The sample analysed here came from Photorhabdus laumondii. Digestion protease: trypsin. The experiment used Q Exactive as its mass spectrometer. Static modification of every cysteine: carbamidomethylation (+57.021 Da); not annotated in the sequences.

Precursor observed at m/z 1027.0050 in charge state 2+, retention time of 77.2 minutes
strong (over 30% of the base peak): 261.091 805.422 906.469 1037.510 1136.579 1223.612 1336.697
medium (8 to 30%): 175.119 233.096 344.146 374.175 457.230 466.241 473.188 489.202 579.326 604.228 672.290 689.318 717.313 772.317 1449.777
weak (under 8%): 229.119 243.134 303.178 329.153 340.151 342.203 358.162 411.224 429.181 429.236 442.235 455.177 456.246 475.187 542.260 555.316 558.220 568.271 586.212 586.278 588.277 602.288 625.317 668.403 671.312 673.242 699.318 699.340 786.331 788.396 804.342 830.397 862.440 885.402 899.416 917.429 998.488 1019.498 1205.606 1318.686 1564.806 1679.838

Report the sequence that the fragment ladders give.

Converting the precursor at m/z 1027.0050 (2+) to neutral mass gives 2051.995 Da.

y ladder as read from the C-terminus, with water plus a proton (19.018) as the base:
y1 175.119: +156.101 = R
y2 303.178: +128.059 = Q
y3 466.241: +163.063 = Y
y4 579.326: +113.085 = L/I
y6 805.422: +226.096 = possibly E + P
y7 906.469: +101.047 = T
y8 1037.510: +131.041 = M
y9 1136.579: +99.069 = V
y10 1223.612: +87.033 = S
y11 1336.697: +113.085 = L/I
y12 1449.777: +113.080 = L/I
y13 1564.806: +115.029 = D
y14 1679.838: +115.032 = D
Last y -> MH+ (whole peptide): 373.16 = a gap, left open

b ions, from the N-terminus, starting at a proton (1.007):
b2 261.091: +260.084 = possibly E + M
b3 374.175: +113.084 = L/I
b4 489.202: +115.027 = D
b5 604.228: +115.026 = D
b6 717.313: +113.085 = L/I
b7 830.397: +113.084 = L/I
b8 917.429: +87.032 = S

Result: [260.084 Da]LDDLLSVMT[226.096 Da]LYQR, incomplete where a mass is shown. Any L could be I.

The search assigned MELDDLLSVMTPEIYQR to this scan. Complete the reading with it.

260.084 Da is ME, whose residues add up to 260.083.
226.096 Da is PE, whose residues add up to 226.095.
Peptide mass: 2051.991 Da (calculated).

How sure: 99%
Assignments:
mz,ion
175.119,y1
303.178,y2
466.241,y3
579.326,y4
805.422,y6
906.469,y7
1037.510,y8
1136.579,y9
1223.612,y10
1336.697,y11
1449.777,y12
1564.806,y13
1679.838,y14
261.091,b2
374.175,b3
489.202,b4
604.228,b5
717.313,b6
830.397,b7
917.429,b8
788.396,y6-NH3
1019.498,y8-H2O
1205.606,y10-H2O
1318.686,y11-H2O
899.416,b8-H2O
998.488,b9-H2O
233.096,a2
689.318,a6
229.119,int LD
243.134,int EL
340.151,int ELD-H2O
342.203,int DLL
344.146,int LDD
358.162,int ELD
429.236,int DLLS
457.230,int LDDL
473.188,int ELDD